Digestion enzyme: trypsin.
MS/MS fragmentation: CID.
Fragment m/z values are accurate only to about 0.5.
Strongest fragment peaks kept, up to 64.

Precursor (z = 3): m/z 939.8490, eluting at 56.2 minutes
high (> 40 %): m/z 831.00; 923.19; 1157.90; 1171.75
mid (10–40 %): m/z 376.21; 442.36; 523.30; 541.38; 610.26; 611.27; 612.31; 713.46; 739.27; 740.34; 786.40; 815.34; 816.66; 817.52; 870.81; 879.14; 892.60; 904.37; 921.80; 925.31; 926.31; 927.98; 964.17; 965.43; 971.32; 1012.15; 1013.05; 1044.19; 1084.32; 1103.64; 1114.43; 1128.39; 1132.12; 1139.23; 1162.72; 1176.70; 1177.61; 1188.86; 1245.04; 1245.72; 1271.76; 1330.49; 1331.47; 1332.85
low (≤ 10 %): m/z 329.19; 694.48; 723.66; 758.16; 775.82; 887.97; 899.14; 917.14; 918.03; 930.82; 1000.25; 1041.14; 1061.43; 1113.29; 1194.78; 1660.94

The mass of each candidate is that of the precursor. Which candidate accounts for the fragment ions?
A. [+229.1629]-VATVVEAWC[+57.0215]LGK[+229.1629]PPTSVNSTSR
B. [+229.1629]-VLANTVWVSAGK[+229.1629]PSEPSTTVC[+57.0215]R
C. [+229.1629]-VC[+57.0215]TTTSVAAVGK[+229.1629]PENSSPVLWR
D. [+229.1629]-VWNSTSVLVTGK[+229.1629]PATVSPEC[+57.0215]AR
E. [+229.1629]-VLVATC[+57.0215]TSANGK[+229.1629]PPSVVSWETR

Chosen: E ([+229.1629]-VLVATC[+57.0215]TSANGK[+229.1629]PPSVVSWETR). Series b and y, matched ions: 5 for A, 5 for B, 6 for C, 5 for D and 20 for E.

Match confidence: 0.99
Interpreted peaks:
ion	m/z
b1	329.19
b2	442.36
b3	541.38
b4	612.31
b5	713.46
y11++	758.16
y12++	786.40
b12++	831.00
y14++	879.14
b14++	927.98
y16-H2O++	964.17
b16-H2O++	1012.15
y17-H2O++	1044.19
b8	1061.43
y18++	1103.64
b18++	1114.43
y19++	1139.23
y10	1157.90
y20++	1188.86
y21++	1245.04
b20++	1271.76
b12	1660.94